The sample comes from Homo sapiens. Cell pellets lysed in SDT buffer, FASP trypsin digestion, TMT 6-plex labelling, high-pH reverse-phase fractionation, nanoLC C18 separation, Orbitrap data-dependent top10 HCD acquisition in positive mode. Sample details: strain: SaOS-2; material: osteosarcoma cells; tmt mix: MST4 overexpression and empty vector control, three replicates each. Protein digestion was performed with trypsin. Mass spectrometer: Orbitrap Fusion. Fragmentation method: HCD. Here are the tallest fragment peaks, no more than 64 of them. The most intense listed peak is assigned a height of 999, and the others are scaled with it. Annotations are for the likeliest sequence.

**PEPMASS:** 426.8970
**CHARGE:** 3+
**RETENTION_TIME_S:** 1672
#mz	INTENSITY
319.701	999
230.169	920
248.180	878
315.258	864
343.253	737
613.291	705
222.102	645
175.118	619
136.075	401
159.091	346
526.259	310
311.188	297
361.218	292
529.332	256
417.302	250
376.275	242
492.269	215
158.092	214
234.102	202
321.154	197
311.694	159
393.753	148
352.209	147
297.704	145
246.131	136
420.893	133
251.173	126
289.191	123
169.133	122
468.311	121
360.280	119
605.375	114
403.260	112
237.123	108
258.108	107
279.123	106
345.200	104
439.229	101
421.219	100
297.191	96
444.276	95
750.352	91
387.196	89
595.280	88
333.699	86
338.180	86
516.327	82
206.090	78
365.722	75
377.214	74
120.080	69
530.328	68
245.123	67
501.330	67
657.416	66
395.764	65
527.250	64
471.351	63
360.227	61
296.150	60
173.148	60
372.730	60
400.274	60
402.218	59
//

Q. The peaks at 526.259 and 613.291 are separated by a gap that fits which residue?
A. The match is serine (S): gap 87.032, residue mass 87.032.

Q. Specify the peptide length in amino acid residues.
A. The peptide is 8 residues long.

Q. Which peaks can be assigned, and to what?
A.
y1 +R 175.118
y2 +Y 338.180
y3 +T 439.229
y4 +S 526.259
y5 +S 613.291
y6 +H 750.352
b1 +[TMT6plex]-I 343.253
b2 +W 529.332
b3^2 +H 333.699
b4^2 +S 377.214
y1-NH3 158.092
y2-NH3 321.154
y5-H2O 595.280
a1 315.258
prec-H2O^3 420.893
prec-NH3^3 421.219
immonium Y 136.075
immonium W 159.091
whole tag 230.169

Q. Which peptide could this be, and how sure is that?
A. [TMT6plex]-IWHSSTYR
Confidence: almost certain
Runners-up: none found

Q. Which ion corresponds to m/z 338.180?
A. That peak, m/z 338.180, is y2: the last 2 residues (YR), charge 1+.

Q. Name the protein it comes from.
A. Coatomer subunit beta' (COPB2, P35606), residues 255 to 262.